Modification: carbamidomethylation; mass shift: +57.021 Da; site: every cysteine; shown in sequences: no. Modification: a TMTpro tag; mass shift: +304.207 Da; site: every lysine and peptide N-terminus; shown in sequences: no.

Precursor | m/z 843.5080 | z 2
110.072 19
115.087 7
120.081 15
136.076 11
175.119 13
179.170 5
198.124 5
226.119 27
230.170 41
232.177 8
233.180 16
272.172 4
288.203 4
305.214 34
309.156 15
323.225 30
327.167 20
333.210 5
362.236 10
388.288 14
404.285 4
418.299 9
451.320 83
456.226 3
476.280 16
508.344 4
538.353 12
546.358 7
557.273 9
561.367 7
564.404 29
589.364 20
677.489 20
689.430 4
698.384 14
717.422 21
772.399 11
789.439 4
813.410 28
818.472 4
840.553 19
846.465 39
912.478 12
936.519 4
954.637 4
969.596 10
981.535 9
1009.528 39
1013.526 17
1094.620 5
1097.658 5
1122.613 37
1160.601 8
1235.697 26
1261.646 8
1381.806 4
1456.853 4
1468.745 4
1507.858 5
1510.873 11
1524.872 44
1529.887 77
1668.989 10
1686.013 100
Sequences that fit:
#1 GNLQEYLIK	confident, 99%
Theoretical neutral mass: 1685.0009 Da | Precursor error: +0.3 ppm | Share of listed intensity explained: 49% | Bond coverage: 8 of 8 | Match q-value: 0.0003 | Taxon: Python bivittatus | Observed mass: 1685.001 Da
Matched peaks:
- immonium Y, 136.076
- cleaved tag, 305.214
- b_1, 362.236
- y_1, 451.320
- b_2, 476.280
- a_3, 561.367
- y_2, 564.404
- b_3, 589.364
- y_3, 677.489
- a_4, 689.430
- b_4, 717.422
- a_5, 818.472
- y_4, 840.553
- b_5, 846.465
- y_5, 969.596
- a_6, 981.535
- b_6, 1009.528
- a_7, 1094.620
- y_6, 1097.658
- b_7, 1122.613
- b_8, 1235.697
- parent, 1686.013

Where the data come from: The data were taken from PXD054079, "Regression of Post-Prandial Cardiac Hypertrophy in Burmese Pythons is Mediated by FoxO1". The sample originates from Python bivittatus. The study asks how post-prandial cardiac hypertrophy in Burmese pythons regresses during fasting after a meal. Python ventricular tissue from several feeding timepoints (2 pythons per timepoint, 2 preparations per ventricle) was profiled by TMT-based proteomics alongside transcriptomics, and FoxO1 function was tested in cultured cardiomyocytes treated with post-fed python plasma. Conditions of this sample: material: heart ventricle tissue; mixed: pooled feeding timepoints (TMT multiplex). The digest was prepared with trypsin. Instrument = Q Exactive HF-X. Multiply charged fragments may be listed at their singly charged m/z, since the data were charge-deconvoluted.